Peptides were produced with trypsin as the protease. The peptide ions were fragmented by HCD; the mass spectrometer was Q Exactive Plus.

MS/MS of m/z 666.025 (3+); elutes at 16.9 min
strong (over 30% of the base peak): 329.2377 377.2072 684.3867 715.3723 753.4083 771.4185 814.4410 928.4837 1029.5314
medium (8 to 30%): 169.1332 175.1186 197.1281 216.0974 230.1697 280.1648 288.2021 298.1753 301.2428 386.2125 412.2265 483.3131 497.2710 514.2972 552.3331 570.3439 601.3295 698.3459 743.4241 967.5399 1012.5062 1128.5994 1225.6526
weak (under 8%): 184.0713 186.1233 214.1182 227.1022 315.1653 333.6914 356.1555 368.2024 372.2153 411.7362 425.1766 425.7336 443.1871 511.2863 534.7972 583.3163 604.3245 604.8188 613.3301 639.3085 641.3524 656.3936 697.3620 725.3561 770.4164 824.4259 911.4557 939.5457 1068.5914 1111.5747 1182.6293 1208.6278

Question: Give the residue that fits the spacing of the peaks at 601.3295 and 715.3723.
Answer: Gap of 114.0428 observed, consistent with residue mass 114.0429 for asparagine (N).

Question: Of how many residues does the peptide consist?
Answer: Residues: 17.

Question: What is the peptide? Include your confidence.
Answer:
- (+229.16)-VPGSNSPVTNVNSPEIR - 99%

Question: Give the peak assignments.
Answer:
ion	m/z
y6	715.3723
b6	771.4185
y9	1029.5314
b1	329.2377
b5	684.3867
b6-H2O	753.4083
y8	928.4837
y7	814.4410
y4	514.2972
y5	601.3295
y2	288.2021
b4	570.3439
int. PV-CO	169.1332
a6	743.4241
b8	967.5399
b3	483.3131
y1	175.1186
y6-NH3	698.3459
y11	1225.6526
int. TN	216.0974
int. PVT-H2O	280.1648
y9-NH3	1012.5062
int. PV	197.1281
y10	1128.5994
intact tag	230.1697
a1	301.2428
y4-NH3	497.2710
int. PVT	298.1753
b4-H2O	552.3331
y8-NH3	911.4557
a8	939.5457
y11-NH3^2	604.8188
int. PGSNS	443.1871
y11-NH3	1208.6278
a5	656.3936
int. NV-CO	186.1233
int. PGSN	356.1555
y6-H2O	697.3620
b9	1068.5914
int. PE	227.1022
int. VTN	315.1653
y10-NH3	1111.5747
int. PVTNV	511.2863
y11^2	613.3301
y5-H2O	583.3163
y11-H2O^2	604.3245
b10	1182.6293
int. NV	214.1182

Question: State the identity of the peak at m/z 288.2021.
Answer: The peak at m/z 288.2021 is the ion y2, which here means the last 2 residues (IR), charge 1+.